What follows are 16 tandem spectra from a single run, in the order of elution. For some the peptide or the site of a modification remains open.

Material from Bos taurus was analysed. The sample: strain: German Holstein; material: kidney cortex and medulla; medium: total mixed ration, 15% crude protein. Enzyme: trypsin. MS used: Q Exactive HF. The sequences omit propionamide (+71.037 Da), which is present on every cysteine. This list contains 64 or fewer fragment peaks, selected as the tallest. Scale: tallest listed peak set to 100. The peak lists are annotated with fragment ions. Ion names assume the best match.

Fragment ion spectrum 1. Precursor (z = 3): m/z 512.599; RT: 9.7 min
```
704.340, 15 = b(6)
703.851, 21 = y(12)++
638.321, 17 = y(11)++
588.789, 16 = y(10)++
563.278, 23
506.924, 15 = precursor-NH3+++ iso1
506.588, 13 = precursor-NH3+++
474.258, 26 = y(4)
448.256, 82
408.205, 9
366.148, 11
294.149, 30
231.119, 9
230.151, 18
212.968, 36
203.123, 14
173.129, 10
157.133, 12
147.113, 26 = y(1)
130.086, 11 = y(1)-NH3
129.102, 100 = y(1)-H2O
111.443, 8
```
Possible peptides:
1. KMVTEDQTKPTEK picked at isotope +1 [0.99]
Modifications: none | Calculated mass: 1533.7709 Da | Protein match: Large ribosomal subunit protein mL39 (MRPL39, A0A3Q1M488) | Precursor neutral mass: 1534.775 Da (M+1 peak) | Stretches of unproven order: T4-D6, Q7-K9, P10-E12

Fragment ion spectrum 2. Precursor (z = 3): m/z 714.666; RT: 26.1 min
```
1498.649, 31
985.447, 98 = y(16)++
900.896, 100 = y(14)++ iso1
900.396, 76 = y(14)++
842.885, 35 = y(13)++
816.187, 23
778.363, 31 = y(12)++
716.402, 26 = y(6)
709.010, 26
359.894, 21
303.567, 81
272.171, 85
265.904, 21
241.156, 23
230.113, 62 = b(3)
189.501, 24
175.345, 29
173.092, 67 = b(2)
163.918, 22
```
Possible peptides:
1. TAGIDEQENW(ox)HEGKENIR [0.35]
2. another sequence or form [0.65]
Precursor neutral mass: 2140.976 Da

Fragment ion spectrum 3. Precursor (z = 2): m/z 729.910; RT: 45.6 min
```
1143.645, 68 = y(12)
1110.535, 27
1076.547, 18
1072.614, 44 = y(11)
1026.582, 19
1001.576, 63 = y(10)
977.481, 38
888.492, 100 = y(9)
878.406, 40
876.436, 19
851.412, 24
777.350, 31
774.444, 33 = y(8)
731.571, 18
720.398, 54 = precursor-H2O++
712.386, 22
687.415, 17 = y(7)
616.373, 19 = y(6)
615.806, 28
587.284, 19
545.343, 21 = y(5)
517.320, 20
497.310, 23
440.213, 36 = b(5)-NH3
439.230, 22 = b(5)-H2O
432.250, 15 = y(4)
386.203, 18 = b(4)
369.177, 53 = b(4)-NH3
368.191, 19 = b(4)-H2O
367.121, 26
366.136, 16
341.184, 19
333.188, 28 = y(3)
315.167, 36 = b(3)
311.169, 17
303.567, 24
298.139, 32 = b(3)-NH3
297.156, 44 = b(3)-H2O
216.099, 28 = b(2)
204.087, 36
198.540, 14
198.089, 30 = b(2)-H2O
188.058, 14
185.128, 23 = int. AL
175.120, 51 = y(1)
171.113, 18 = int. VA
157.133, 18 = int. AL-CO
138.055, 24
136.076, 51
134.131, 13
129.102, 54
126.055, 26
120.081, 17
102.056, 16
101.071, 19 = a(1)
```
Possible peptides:
1. QSVAALNSAALVASR picked at isotope +1 [0.99]
Modifications: none | Calculated mass: 1456.7998 Da | Protein match: protein-serine/threonine phosphatase (SSH3, A0AAA9TQ78) | Precursor neutral mass: 1457.805 Da (M+1 peak) | Stretches of unproven order: Q1-S2, A13-S14

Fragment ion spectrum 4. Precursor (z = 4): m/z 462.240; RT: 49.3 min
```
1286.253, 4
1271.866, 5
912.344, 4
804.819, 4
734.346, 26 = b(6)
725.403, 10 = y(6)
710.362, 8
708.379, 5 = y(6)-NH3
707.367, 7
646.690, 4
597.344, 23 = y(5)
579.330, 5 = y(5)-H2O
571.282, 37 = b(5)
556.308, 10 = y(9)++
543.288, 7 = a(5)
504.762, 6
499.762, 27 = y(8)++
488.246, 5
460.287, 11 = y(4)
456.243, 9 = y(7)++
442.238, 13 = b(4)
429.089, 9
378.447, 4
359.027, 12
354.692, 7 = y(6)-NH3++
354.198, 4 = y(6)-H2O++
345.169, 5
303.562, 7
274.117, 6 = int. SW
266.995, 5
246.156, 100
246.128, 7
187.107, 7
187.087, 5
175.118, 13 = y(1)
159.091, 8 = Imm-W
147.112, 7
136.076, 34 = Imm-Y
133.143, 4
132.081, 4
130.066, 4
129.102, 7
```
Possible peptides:
1. ARVDEYLSWQHTALR picked at isotope +1 [0.99]
Modifications: none | Calculated mass: 1843.9329 Da | Precursor neutral mass: 1844.931 Da (M+1 peak) | Stretches of unproven order: A1-D4, T12-L14

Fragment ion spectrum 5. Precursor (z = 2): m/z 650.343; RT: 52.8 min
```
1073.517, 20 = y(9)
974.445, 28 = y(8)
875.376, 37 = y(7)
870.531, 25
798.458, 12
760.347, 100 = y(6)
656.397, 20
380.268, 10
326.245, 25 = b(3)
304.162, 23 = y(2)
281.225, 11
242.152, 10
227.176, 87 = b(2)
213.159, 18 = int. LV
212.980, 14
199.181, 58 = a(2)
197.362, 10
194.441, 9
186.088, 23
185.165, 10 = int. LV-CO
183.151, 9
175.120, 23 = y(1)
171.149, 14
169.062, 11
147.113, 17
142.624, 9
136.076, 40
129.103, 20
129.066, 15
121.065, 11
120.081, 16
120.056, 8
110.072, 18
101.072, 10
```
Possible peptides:
1. LLVVDPE(me)TDER [0.80]
2. LLVVDPETD(me)ER [0.05]
3. another sequence or form [0.15]
Positional isomers that this scan does not fully resolve.
Protein match: Na(+)/H(+) exchange regulatory cofactor NHE-RF1 (NHERF1, Q3SZK8) | Precursor neutral mass: 1298.671 Da

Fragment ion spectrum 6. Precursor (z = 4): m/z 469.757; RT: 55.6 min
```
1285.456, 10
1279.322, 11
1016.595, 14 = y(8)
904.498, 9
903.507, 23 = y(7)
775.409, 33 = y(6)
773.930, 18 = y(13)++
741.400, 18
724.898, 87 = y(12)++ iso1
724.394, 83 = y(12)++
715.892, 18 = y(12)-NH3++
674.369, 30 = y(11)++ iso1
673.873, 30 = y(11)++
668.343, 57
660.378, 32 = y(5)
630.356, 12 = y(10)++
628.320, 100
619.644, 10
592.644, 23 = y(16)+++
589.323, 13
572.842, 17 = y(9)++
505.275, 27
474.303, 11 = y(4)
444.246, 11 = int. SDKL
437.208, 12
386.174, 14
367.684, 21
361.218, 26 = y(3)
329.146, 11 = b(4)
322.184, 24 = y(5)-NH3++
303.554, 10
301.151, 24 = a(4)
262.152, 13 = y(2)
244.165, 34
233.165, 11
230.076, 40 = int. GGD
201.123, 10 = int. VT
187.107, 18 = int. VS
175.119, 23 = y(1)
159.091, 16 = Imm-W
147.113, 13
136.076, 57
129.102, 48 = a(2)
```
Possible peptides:
1. VGGDVTSDKLKDWLVSR picked at isotope +1 [0.99]
Modifications: none | Calculated mass: 1873.9898 Da | Protein match: leucine--tRNA ligase (LARS2, E1B768) | Precursor neutral mass: 1874.999 Da (M+1 peak) | Stretches of unproven order: G2-D4

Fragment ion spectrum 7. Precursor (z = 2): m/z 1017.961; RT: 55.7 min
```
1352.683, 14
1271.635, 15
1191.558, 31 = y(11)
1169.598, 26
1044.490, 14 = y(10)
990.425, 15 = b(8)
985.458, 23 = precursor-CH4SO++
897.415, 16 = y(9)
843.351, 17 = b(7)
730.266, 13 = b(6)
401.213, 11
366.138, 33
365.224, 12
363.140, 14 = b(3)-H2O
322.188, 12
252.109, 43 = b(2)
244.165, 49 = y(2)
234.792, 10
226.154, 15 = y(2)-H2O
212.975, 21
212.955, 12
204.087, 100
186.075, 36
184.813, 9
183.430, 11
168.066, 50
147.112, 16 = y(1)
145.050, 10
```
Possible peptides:
1. HNEMM(ox)AIFFTSGTSGYPK picked at isotope +1 [0.50]
2. HNEM(ox)MAIFFTSGTSGYPK picked at isotope +1 [0.40]
Positional isomers that this scan does not fully resolve.
Protein match: medium-chain acyl-CoA ligase (ACSM3, F1MES1) | Precursor neutral mass: 2033.907 Da (M+1 peak)

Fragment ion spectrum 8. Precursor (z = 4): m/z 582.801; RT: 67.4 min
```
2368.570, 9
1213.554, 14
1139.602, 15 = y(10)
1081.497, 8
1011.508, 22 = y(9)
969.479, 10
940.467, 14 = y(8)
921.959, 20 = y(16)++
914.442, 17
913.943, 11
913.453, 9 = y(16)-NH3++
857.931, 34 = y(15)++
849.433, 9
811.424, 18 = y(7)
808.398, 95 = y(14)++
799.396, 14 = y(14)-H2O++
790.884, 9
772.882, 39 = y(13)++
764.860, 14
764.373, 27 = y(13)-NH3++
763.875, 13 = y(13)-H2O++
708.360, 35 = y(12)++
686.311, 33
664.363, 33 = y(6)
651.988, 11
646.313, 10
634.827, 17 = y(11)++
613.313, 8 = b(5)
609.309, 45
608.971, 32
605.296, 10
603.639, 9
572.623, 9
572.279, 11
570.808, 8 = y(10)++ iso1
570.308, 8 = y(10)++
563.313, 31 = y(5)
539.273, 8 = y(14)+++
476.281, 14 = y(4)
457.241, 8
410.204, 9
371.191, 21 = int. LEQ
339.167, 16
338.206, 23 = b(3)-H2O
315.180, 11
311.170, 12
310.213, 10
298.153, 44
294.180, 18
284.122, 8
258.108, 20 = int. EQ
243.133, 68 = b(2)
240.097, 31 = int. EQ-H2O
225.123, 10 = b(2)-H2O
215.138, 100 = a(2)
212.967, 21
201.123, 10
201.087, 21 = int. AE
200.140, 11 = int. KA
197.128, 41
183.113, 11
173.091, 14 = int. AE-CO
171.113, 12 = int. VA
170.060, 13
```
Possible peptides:
1. ELLEQVAEFEKAEFTSSNKK picked at isotope +1 [0.99]
Modifications: none | Calculated mass: 2326.1693 Da | Protein match: Leucine zipper transcription factor-like protein 1 (LZTFL1, Q3ZBL4) | Precursor neutral mass: 2327.175 Da (M+1 peak) | Stretches of unproven order: E1-L2, L3-E4, S17-K20

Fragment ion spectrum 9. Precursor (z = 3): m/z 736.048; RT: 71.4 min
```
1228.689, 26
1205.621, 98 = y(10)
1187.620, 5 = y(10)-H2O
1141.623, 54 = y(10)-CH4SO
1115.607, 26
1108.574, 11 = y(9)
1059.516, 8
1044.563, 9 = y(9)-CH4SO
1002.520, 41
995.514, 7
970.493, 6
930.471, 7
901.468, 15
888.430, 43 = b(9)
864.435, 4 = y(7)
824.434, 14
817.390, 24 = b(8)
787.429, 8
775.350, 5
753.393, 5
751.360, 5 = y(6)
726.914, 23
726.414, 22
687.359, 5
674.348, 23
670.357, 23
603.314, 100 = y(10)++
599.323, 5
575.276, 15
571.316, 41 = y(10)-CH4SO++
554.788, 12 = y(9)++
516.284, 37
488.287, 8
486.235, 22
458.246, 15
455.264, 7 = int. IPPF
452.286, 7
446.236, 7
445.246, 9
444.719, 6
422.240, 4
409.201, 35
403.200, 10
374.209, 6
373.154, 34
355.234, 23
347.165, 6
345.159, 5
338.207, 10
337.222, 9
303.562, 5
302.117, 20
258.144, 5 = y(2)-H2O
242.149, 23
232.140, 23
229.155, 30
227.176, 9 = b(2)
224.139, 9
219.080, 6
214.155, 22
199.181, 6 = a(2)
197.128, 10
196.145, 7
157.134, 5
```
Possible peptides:
1. ILMAAPGM(diox)AIPPFIM(ox)NTLEK [0.25]
2. ILM(diox)AAPGMAIPPFIM(ox)NTLEK [0.15]
3. another sequence or form [0.60]
Positional isomers that this scan does not fully resolve.
Precursor neutral mass: 2205.122 Da

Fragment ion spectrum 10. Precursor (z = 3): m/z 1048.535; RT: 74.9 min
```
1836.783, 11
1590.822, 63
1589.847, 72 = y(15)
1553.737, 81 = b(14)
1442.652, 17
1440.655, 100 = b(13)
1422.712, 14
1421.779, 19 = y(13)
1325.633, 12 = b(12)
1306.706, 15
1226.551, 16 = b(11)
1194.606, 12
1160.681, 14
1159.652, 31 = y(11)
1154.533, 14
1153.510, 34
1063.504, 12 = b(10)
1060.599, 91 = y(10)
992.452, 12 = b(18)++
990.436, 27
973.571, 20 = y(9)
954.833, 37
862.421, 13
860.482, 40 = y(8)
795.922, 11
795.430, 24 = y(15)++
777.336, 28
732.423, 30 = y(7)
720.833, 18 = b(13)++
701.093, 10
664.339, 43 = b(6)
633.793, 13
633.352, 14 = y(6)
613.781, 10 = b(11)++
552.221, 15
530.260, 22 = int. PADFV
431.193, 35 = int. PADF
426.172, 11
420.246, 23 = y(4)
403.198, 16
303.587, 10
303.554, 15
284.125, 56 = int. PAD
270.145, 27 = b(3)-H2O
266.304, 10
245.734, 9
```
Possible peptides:
1. SSIYGRPGACYVDIPADFVSLQVNVSSVK picked at isotope +1 [0.99]
Modifications: only the fixed ones | Calculated mass: 3141.5805 Da | Protein match: 2-hydroxyacyl-CoA lyase 1 (HACL1, F1MVP8) | Precursor neutral mass: 3142.583 Da (M+1 peak) | Stretches of unproven order: S1-R6, P7-C10, P15-A16, D17-F18, N24-V25, S26-K29

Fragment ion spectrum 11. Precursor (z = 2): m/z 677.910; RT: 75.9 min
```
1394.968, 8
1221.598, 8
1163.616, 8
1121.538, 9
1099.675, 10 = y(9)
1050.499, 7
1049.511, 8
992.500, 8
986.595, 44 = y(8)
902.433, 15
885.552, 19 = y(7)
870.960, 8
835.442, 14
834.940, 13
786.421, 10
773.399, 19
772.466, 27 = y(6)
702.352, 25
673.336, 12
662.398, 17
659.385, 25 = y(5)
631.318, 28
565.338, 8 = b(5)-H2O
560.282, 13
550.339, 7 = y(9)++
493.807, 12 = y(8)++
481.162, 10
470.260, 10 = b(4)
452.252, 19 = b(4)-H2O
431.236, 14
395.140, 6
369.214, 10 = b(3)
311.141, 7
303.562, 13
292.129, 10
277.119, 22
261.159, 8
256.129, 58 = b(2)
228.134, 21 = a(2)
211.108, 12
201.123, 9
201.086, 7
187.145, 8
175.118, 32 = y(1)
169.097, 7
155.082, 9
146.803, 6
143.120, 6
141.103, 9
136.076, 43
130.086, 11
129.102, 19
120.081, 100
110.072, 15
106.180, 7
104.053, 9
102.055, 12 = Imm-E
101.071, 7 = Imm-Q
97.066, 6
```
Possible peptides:
1. (fo)-QVITLLNELKR [0.85]
2. another sequence or form [0.15]
Modifications: formylation on the N-terminus | Calculated mass: 1353.7980 Da | Protein match: Acetyl-CoA acyltransferase 1 (ACAA1, Q3ZC41) | Precursor neutral mass: 1353.805 Da | Stretches of unproven order: Q1-V2, N7-K10

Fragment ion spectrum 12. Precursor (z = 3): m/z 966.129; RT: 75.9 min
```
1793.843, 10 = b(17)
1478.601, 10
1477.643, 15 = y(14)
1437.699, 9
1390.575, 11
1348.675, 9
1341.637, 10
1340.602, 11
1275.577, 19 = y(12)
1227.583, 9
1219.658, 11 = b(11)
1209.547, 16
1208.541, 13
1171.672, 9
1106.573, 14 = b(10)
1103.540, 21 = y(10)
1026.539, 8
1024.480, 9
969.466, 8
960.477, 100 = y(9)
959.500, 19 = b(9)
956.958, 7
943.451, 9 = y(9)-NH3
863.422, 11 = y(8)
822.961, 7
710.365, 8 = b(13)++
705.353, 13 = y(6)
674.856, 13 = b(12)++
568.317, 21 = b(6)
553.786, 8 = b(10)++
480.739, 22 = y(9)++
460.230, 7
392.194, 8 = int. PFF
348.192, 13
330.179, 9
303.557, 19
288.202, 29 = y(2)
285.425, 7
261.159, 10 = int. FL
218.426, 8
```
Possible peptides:
1. GTRPGVPFFFLEASDGDE(me)PGTTNSDLR [0.40]
2. another sequence or form [0.60]
Precursor neutral mass: 2895.365 Da

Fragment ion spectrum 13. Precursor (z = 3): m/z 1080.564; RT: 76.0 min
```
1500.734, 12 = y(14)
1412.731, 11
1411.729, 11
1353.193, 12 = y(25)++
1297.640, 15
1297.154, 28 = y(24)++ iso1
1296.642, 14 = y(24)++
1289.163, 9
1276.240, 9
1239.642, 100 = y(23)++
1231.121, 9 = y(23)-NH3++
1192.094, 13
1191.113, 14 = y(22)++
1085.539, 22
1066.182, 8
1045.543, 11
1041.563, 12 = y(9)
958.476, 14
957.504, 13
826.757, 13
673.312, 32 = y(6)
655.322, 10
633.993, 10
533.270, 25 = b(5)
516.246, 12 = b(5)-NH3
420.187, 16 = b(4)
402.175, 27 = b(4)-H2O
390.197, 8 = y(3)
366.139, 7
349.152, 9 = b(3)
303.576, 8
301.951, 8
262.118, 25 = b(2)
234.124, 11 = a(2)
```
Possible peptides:
1. NFSAIINPPQACILAIGASEDRLVPADNEK picked at isotope +2 [0.90]
Modifications: only the fixed ones | Calculated mass: 3236.6500 Da | Protein match: Dihydrolipoyllysine-residue acetyltransferase component of pyruvate dehydrogenase complex (DLAT, P11180) | Precursor neutral mass: 3238.670 Da (M+2 peak) | Stretches of unproven order: N1-F2, P9-I16, G17-D21, R22-V24, P25-D27, N28-K30

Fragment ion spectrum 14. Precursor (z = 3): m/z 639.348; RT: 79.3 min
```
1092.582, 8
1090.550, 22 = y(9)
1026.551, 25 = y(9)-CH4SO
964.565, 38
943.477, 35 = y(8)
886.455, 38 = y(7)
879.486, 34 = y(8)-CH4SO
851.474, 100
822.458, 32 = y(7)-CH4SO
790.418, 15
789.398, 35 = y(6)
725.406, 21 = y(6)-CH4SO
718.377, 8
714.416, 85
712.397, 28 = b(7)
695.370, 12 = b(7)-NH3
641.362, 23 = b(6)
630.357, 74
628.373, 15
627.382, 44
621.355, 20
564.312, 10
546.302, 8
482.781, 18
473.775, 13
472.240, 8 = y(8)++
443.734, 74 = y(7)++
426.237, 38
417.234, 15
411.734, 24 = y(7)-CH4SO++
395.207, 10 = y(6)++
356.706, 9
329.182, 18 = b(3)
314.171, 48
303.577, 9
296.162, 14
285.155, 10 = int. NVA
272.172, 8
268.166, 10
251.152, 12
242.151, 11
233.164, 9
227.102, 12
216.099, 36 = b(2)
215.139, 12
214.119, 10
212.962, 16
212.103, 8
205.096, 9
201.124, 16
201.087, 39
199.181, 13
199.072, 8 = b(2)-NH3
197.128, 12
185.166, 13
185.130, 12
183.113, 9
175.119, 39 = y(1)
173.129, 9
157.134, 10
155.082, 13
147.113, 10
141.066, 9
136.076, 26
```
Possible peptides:
1. SQLVNVAIFGPPWM(ox)ALR picked at isotope +1 [0.90]
2. SQLVNVAIFGPPW(ox)MALR picked at isotope +1 [0.05]
Positional isomers that this scan does not fully resolve.
Modifications: oxidation on M14 | Calculated mass: 1914.0186 Da | Protein match: Cell surface glycoprotein MUC18 (MCAM, E1BHQ9) | Precursor neutral mass: 1915.022 Da (M+1 peak) | Stretches of unproven order: S1-Q2, V4-V6, P12-L16

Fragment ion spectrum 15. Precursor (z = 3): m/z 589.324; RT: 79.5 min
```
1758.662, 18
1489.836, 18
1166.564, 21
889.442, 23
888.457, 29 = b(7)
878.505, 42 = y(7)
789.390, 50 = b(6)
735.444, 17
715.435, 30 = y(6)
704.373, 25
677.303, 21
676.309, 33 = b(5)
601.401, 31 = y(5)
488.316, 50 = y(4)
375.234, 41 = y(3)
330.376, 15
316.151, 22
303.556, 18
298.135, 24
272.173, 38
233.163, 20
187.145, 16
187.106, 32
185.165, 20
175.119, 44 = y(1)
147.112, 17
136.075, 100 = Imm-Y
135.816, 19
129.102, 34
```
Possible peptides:
1. QN(deam)RFEIVYNLLSLR [0.65]
2. Q(deam)NRFEIVYNLLSLR [0.30]
Positional isomers that this scan does not fully resolve.
Protein match: NADH dehydrogenase [ubiquinone] iron-sulfur protein 3, mitochondrial (NDUFS3, P23709) | Precursor neutral mass: 1764.950 Da

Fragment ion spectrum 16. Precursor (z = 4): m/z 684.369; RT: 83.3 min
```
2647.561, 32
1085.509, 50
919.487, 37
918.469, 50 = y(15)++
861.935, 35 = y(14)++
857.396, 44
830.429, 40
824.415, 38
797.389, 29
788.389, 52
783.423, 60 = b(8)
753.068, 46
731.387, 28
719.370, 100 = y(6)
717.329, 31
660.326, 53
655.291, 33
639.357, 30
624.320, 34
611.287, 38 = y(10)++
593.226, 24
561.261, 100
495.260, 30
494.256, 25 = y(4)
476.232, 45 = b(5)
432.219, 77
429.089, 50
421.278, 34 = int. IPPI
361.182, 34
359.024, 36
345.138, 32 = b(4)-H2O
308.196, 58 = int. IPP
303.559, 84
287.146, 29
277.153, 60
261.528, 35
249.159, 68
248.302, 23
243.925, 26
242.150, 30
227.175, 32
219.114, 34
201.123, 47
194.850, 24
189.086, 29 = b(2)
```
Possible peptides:
1. TSSSIPPIILLQFLHM(ox)AFPQFAEK picked at isotope +3 [0.90]
Modifications: oxidation on M16 | Calculated mass: 2730.4455 Da | Protein match: Ubiquitin carboxyl-terminal hydrolase 14 (USP14, Q0IIF7) | Precursor neutral mass: 2733.447 Da (M+3 peak) | Stretches of unproven order: T1-S2, S3-I5, P6-I8, L11-L14, H15-F18, P19-Q20, F21-K24